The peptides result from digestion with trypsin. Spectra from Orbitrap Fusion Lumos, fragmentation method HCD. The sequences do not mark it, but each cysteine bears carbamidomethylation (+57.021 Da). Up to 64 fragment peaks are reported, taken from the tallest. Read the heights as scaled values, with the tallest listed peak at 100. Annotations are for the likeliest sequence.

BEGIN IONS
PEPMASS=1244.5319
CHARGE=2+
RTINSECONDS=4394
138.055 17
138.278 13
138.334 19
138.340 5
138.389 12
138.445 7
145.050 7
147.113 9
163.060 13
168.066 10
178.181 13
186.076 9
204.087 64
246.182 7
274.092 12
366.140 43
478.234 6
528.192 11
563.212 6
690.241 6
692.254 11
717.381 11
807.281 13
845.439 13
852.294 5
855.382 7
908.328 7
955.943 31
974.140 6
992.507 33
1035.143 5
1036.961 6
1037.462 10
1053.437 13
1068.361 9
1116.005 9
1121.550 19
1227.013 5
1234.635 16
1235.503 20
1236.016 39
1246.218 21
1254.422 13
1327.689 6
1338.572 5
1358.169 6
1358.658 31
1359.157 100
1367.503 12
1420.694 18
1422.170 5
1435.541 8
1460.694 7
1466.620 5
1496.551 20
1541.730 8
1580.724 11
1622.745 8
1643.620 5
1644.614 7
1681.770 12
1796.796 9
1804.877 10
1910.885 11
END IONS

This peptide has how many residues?
A total of 22 residues.

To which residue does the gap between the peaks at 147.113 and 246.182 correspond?
Between the peaks lies a gap of 99.069, matching valine (V), for which the residue mass is 99.068.

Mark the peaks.
y1 +K 147.113
y2 +V 246.182
y6 717.381
y7 +Q 845.439
y8 +F 992.507
y9 +E 1121.550
y10 +L 1234.635
y12 +GE 1420.694
y13 +C 1580.724
y14 +T 1681.770
y15 +D 1796.796
y17^2 +FE 1036.961
b6 563.212
b7 +E 692.254
b8 +D 807.281
b9 +T 908.328
b10 +C 1068.361
b12 +GE 1254.422
b13 +L 1367.503
b14 +E 1496.551
b15 +F 1643.620
p-NH3^2 1236.016
y17^2 M+1 1037.462
b15 M+1 1644.614

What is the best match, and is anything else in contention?
GGGEDFEDTCGELEFQNDEIVK
Match confidence: 99%
Lower-ranked matches: nothing close
Likely co-fragmented peptide: NADMSEDMQQDAVDCATQAMEK (2+, m/z 1244.50): y4 478.234, y9 1053.437, y12 1338.572, b13 1435.541, y13 1466.620